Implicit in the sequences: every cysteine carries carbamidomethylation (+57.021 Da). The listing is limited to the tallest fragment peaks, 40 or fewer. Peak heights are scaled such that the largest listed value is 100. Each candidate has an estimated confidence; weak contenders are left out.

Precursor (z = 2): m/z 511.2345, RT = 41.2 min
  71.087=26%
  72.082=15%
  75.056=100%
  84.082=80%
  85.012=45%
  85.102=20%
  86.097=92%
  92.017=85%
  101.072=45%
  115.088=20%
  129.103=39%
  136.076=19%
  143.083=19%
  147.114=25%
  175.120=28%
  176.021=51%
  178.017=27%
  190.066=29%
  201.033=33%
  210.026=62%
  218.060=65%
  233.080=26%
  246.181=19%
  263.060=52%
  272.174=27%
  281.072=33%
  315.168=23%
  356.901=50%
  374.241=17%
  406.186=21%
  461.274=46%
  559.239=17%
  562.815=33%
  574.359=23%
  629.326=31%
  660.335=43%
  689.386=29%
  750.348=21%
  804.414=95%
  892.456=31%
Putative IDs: {"GCDDISGAVK": 0.99}
Mods: only the fixed ones; Precursor mass error: -0.2 ppm; Explained intensity: 38%; Backbone bonds with an ion: 7 of 9; Residues whose order the peaks leave open: G1-C2, G7-A8
Peak identities:
804.41	y8+
86.10	imm. L/I
84.08	imm. K-NH3
218.06	b2+
461.27	y5+
129.10	y1-H2O+
689.39	y7+
190.07	a2+
147.11	y1+
315.17	internal SGAV
574.36	y6+
246.18	y2+
374.24	y4+
72.08	imm. V

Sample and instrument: Enzyme used for proteolysis: trypsin. Measurements were performed with Q Exactive as the instrument.